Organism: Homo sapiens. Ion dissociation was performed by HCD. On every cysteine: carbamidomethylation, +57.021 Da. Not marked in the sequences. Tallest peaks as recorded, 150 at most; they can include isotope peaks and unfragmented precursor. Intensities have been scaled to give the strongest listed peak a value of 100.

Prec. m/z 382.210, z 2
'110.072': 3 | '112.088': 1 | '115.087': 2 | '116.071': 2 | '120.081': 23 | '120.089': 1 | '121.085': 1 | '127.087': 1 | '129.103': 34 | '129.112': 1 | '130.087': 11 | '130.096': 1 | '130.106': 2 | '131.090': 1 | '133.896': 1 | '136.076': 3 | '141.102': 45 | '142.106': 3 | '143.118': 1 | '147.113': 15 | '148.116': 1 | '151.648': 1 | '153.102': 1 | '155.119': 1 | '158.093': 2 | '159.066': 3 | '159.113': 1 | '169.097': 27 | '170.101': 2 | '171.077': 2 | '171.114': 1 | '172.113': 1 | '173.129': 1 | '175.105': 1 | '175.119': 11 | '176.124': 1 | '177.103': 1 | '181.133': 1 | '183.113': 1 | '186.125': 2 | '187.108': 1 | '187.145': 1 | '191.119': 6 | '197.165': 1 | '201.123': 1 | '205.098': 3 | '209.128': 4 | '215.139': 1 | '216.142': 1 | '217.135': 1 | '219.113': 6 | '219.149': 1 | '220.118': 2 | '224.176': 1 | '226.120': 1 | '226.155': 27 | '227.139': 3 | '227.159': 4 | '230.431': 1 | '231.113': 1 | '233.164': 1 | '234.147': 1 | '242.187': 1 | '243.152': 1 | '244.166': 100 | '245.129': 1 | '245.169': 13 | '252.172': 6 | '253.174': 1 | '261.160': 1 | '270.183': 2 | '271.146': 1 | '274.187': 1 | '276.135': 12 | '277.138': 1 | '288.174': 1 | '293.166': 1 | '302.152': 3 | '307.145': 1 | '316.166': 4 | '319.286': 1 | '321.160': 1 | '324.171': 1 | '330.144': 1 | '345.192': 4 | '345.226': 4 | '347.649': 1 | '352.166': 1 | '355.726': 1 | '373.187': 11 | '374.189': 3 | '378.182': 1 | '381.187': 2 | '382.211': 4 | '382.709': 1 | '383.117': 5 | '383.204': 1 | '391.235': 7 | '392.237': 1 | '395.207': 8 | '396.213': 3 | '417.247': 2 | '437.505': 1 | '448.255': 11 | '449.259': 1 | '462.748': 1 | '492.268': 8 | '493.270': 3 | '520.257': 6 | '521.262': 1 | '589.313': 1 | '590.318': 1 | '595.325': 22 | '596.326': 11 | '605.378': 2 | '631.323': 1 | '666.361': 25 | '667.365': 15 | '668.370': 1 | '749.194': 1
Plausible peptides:
1) PAFGFPK (confidence 0.99)
PTMs: none
Molecular formula: C39H54N8O8
Monoisotopic mass: 762.4065 Da
Share of listed intensity explained: 79%
Cleavages seen: 6 of 6
From protein: E3 ubiquitin-protein ligase UBR2 (UBR2, Q8IWV8)
Position in protein: 82-88
Measured neutral mass: 762.405 Da
Stretches of unproven order: none
Explained peaks: y(1)+ 147.113 | y(2)+ 244.166 | y(3)+ 391.235 | y(4)+ 448.255 | y(5)+ 595.325 | y(6)+ 666.361 | b(2)+ 169.097 | b(3)+ 316.166 | b(4)+ 373.187 | b(5)+ 520.257 | y(1)-H2O+ 129.103 | y(1)-NH3+ 130.087 | y(2)-H2O+ 226.155 | y(2)-NH3+ 227.139 | a(2)+ 141.102 | a(3)+ 288.174 | a(4)+ 345.192 | prec++ 382.211 | FG-CO internal 177.103 | AF-CO internal 191.119 | FG internal 205.098 | FP-CO internal 217.135 | AF internal 219.113 | FP internal 245.129 | AFG internal 276.135 | GFP internal 302.152 | FGF internal 352.166 | F immonium 120.081 | F immonium 13C 121.085 | y(1)-NH3+ 13C 131.090 | a(2)+ 13C 142.106 | y(1)+ 13C 148.116 | b(2)+ 13C 170.101 | AF internal 13C 220.118 | y(2)-H2O+ 13C 227.159 | y(2)+ 13C 245.169 | AFG internal 13C 277.138 | b(4)+ 13C 374.189 | prec++ 13C 382.709 | y(3)+ 13C 392.237 | y(4)+ 13C 449.259 | b(5)+ 13C 521.262 | y(5)+ 13C 596.326 | y(6)+ 13C 667.365 | y(6)+ 13C2 668.370